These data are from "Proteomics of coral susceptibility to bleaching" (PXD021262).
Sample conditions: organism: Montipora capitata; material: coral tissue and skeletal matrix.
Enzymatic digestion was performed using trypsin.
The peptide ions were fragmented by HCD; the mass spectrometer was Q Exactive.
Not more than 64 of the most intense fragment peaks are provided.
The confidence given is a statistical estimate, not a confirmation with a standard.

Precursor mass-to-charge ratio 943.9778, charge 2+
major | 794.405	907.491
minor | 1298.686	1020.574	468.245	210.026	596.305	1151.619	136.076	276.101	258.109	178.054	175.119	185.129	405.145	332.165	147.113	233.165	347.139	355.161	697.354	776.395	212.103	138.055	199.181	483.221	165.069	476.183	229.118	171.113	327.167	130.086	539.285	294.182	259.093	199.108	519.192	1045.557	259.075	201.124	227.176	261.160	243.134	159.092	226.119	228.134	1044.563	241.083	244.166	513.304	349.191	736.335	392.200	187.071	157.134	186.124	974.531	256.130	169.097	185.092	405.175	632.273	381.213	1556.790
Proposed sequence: LAM[+15.9949]QEFMLLPTGASSFK, confident
Modifications: oxidation on M3 | Error: +4.9 ppm | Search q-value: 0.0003 | Neutral mass: 1885.941 Da | Stretches of unproven order: L1-A2, Q4-E5
Peak annotations: 130.086 y1-NH3, 147.113 y1, 157.134 a2, 171.113 int PT-CO, 185.129 b2, 199.108 int PT, 199.181 int LL-CO, 227.176 int LL, 256.130 int PTG, 258.109 int QE, 276.101 int M[+15.9949]Q, 294.182 y2, 327.167 int PTGA, 332.165 b3, 347.139 int AM[+15.9949]Q, 381.213 y3, 392.200 int FML, 405.145 int M[+15.9949]QE, 405.175 int QEF, 468.245 y4, 476.183 int AM[+15.9949]QE, 539.285 y5, 596.305 y6, 697.354 y7, 736.335 b6, 776.395 y8-H2O, 794.405 y8, 907.491 y9, 1020.574 y10, 1151.619 y11, 1298.686 y12